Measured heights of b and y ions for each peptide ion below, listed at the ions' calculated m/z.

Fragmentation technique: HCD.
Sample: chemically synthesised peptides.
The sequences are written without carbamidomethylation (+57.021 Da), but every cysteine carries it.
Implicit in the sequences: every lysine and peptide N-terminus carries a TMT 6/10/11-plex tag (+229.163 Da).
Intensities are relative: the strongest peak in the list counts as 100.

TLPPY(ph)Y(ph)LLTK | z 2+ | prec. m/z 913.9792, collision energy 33
331.218	28	b_1
376.276	18	y_1
444.302	100	b_2
477.323	7	y_2
541.355	1	b_3
590.407	4	y_3
643.805	3	y_7^2
692.332	19	y_8^2
703.492	1	y_4
946.521	3	y_5
1383.656	38	y_8
1496.740	2	y_9

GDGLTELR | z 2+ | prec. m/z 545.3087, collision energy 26
175.119	24	y_1
288.203	100	y_2
402.219	27	b_2
572.324	7	b_4
673.372	10	b_5
688.399	27	y_6
802.414	100	b_6
803.426	25	y_7
915.498	18	b_7

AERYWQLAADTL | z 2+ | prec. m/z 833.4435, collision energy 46
132.102	16	y_1
233.150	25	y_2
301.207	34	b_1
430.250	35	b_2
532.280	100	b_6^2
586.351	21	b_3
588.822	28	b_7^2
624.340	24	b_8^2
659.859	6	b_9^2
717.372	12	b_10^2
731.393	9	y_7
749.414	7	b_4
917.473	10	y_8
935.494	24	b_5
1063.552	18	b_6
1176.636	4	b_7